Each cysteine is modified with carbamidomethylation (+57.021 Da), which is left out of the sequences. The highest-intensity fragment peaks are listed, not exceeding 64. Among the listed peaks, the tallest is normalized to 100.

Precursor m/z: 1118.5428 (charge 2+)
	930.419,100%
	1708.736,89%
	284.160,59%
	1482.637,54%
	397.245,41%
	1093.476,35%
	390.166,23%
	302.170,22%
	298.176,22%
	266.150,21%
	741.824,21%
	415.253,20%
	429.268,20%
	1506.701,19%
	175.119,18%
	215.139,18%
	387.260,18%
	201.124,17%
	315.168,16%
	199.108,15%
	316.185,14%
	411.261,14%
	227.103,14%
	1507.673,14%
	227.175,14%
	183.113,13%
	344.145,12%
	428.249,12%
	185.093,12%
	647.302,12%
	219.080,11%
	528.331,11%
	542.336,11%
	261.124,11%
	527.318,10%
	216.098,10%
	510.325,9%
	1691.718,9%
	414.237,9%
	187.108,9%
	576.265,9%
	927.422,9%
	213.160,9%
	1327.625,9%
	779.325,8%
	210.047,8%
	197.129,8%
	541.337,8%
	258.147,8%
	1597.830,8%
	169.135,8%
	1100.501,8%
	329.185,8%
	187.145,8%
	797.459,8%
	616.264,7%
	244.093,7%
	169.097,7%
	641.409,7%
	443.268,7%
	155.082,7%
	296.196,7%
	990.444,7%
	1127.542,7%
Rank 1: VTTLLPEPYEYPGEAENGEK (confidence 0.90)
Modifications: none
Precursor mass error: +5.7 ppm
Observed mass: 2235.071 Da
Fragment annotation:
	930.419,100% y9
	1708.736,89% y15
	284.160,59% b3-H2O
	1482.637,54% y13
	397.245,41% b4-H2O
	1093.476,35% y10
	390.166,23% internal EPY
	302.170,22% b3
	298.176,22% internal TTL-H2O
	266.150,21% ?
	741.824,21% y13++
	415.253,20% b4
	429.268,20% internal TTLL
	1506.701,19% ?
	175.119,18% ?
	215.139,18% internal TL
	387.260,18% a4
	201.124,17% b2
	315.168,16% y3-H2O
	199.108,15% internal PE-CO
	316.185,14% internal TTL
	411.261,14% ?
	227.103,14% internal PE
	1507.673,14% ?
	227.175,14% internal LL
	183.113,13% b2-H2O
	344.145,12% ?
	428.249,12% ?
	185.093,12% ?
	647.302,12% y6
	219.080,11% ?
	528.331,11% b5
	542.336,11% ?
	261.124,11% internal PY
	527.318,10% ?
	216.098,10% internal EN-CO
	510.325,9% b5-H2O
	1691.718,9% y15-NH3
	414.237,9% ?
	187.108,9% ?
	576.265,9% y5
	927.422,9% ?
	213.160,9% ?
	1327.625,9% ?
	779.325,8% internal PEPYEY
	210.047,8% ?
	197.129,8% internal TL-H2O
	541.337,8% ?
	258.147,8% y2-H2O
	1597.830,8% ?
	169.135,8% ?
	1100.501,8% ?
	329.185,8% ?
	187.145,8% internal TL-CO
	797.459,8% ?
	616.264,7% internal PEPYE
	244.093,7% internal EN
	169.097,7% ?
	641.409,7% ?
	443.268,7% ?
	155.082,7% internal PG
	296.196,7% ?
	990.444,7% ?
	1127.542,7% ?

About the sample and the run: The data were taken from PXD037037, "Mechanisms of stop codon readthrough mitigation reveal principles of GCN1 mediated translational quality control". Organisms in this study: Caenorhabditis elegans and Homo sapiens. Cleaved with trypsin. Setup: Q Exactive HF, HCD.